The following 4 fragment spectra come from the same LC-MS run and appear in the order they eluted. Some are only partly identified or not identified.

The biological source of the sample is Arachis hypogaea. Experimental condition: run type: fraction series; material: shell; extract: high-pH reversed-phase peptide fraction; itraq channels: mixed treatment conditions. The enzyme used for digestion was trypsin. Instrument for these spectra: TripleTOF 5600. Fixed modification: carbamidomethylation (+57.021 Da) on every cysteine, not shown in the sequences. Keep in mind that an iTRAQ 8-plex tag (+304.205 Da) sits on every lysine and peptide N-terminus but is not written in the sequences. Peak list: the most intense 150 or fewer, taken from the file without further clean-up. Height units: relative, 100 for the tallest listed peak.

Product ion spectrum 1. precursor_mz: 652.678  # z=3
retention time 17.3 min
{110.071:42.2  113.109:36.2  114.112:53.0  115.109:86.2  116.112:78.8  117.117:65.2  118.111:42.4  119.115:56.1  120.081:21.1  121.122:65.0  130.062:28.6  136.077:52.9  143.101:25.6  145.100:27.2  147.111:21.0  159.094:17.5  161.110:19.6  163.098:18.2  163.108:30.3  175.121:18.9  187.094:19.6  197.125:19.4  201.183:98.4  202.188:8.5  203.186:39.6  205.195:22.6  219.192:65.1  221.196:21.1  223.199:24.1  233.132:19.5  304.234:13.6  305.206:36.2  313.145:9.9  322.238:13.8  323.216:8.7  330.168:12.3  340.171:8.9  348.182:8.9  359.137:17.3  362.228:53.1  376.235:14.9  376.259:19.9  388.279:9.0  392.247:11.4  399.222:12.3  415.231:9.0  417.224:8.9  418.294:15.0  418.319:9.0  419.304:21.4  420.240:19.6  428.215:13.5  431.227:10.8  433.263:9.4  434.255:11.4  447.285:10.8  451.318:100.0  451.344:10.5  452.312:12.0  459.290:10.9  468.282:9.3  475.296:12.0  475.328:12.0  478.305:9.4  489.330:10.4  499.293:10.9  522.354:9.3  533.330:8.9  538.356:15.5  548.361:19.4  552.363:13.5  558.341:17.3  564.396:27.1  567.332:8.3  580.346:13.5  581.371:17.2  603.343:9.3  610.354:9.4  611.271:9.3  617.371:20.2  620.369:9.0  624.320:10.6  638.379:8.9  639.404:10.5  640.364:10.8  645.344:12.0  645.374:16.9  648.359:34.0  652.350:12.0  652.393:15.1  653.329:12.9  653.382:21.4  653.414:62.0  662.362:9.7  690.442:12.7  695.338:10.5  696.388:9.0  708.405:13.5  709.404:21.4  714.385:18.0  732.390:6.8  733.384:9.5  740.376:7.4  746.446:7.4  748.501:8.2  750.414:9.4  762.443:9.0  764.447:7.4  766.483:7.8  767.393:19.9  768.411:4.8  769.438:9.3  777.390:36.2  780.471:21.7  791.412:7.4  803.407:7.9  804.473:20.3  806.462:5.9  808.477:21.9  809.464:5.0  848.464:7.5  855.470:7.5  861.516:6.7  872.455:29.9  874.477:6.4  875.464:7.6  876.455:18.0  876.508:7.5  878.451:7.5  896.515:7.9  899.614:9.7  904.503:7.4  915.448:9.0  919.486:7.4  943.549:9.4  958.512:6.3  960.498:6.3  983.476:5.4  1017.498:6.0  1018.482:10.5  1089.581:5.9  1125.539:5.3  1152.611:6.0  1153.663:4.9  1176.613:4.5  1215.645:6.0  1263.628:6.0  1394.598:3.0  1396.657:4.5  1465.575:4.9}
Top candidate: DLDEVHYEISK (prob. 0.95)
Elemental formula: C73[13C]14H138N20[15N]2O28
Protein: Uncharacterized protein (Ahy_A04g020623, A0A445DIB1)
Position in protein: 282-292
Stretches of unproven order: E8-I9
Fragment assignments: 110.071: Imm-H | 113.109: reporter | 114.112: reporter | 115.109: reporter | 116.112: reporter | 117.117: reporter | 118.111: reporter | 119.115: reporter | 121.122: reporter | 136.077: Imm-Y | 392.247: a1 | 420.240: b1 | 451.318: y1 | 533.330: b2 | 538.356: y2 | 648.359: b3 | 777.390: b4 | 780.471: y4 | 848.464: a5 | 876.455: b5 | 943.549: y5

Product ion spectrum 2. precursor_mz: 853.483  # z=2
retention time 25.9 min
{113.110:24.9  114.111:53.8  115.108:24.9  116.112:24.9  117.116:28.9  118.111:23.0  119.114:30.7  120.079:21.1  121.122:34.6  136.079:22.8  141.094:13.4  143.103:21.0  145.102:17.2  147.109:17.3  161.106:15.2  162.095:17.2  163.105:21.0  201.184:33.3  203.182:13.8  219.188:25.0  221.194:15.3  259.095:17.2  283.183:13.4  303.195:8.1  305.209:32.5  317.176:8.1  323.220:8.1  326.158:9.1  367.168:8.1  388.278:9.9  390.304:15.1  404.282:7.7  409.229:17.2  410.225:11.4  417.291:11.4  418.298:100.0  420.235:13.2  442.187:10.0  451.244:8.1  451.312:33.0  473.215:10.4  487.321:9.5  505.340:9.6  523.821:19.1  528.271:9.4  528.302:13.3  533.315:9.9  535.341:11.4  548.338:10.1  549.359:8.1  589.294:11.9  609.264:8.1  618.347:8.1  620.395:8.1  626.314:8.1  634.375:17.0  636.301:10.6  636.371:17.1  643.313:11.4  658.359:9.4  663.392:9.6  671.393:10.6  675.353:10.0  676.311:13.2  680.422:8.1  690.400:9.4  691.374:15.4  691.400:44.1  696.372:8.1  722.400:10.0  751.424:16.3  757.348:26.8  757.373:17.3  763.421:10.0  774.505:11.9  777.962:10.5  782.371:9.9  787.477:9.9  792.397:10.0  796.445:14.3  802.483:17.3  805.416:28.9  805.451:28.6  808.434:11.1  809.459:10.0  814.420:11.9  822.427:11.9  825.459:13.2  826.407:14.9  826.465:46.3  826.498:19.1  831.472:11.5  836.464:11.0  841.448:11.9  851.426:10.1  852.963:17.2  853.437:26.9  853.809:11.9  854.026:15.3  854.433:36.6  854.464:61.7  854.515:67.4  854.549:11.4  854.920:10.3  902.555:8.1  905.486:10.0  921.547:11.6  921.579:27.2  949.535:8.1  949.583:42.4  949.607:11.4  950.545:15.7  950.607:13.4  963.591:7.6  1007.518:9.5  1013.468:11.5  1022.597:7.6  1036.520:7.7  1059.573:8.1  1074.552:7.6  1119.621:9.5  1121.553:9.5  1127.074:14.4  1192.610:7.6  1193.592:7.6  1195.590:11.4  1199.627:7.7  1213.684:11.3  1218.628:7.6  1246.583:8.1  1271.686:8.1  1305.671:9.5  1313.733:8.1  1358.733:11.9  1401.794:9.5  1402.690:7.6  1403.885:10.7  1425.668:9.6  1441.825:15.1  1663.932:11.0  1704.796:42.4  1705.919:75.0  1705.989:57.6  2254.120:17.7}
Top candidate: not identified

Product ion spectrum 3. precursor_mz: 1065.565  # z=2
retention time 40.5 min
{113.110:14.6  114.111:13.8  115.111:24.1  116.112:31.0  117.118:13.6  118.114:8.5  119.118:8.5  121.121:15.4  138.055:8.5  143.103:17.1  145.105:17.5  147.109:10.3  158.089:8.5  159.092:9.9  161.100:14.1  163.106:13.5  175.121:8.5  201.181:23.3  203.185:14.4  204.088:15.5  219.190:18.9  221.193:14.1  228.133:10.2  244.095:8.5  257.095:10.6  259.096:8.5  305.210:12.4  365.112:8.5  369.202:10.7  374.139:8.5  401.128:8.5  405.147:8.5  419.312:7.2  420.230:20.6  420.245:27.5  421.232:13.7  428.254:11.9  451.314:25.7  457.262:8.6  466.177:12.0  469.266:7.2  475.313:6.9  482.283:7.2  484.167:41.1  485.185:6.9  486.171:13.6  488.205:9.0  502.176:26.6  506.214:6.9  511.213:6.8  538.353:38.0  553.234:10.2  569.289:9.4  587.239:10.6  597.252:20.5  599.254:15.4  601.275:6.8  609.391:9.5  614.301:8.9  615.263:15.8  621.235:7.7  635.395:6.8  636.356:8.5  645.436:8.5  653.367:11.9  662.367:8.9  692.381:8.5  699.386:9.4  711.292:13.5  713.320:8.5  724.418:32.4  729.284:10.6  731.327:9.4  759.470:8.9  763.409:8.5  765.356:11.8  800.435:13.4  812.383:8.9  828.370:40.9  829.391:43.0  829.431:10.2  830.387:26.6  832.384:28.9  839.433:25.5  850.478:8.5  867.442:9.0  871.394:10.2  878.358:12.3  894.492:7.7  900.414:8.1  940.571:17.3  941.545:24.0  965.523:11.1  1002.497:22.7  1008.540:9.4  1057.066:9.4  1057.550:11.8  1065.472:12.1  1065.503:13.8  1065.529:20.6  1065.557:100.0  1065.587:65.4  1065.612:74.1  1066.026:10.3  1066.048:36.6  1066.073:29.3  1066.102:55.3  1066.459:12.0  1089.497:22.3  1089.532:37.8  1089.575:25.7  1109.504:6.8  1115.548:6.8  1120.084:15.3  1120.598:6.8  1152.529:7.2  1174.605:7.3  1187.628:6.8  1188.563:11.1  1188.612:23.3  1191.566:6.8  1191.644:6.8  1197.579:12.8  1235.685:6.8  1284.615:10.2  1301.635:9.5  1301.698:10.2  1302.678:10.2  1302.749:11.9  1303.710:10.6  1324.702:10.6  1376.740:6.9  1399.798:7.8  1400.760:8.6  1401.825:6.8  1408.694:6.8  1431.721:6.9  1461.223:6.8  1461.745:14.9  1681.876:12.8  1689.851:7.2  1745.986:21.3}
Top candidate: none found

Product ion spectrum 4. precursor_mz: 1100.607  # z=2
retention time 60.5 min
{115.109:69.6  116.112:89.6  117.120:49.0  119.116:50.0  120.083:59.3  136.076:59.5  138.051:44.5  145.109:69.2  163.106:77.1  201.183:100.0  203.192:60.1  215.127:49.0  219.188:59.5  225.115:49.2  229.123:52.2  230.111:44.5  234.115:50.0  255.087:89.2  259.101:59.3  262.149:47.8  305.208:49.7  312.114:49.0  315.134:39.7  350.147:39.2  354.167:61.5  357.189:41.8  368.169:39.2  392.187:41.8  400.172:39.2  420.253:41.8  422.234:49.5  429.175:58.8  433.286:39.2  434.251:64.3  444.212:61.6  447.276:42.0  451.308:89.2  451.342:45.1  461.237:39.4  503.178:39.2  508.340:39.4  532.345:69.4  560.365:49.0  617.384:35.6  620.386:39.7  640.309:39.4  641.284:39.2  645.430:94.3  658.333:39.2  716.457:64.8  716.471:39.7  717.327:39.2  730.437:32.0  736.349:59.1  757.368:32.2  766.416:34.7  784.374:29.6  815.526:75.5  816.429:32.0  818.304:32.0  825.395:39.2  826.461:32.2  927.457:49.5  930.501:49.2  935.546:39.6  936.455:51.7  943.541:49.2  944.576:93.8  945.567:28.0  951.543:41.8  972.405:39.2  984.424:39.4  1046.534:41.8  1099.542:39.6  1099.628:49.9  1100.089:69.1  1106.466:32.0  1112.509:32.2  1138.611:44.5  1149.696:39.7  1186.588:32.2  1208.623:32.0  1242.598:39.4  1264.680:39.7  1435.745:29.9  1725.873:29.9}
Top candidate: LGGLLGEGCQRRHSLSR (prob. 0.30); or LGGLIGEGCQRRHSLSR (prob. 0.30)
Mass alone cannot separate the I and L versions.
Fragment assignments for the leading candidate: 115.109: reporter | 116.112: reporter | 117.120: reporter | 119.116: reporter | 262.149: y2 | 532.345: b3 | 645.430: b4 | 815.526: b6 | 944.576: b7 | 1725.873: y15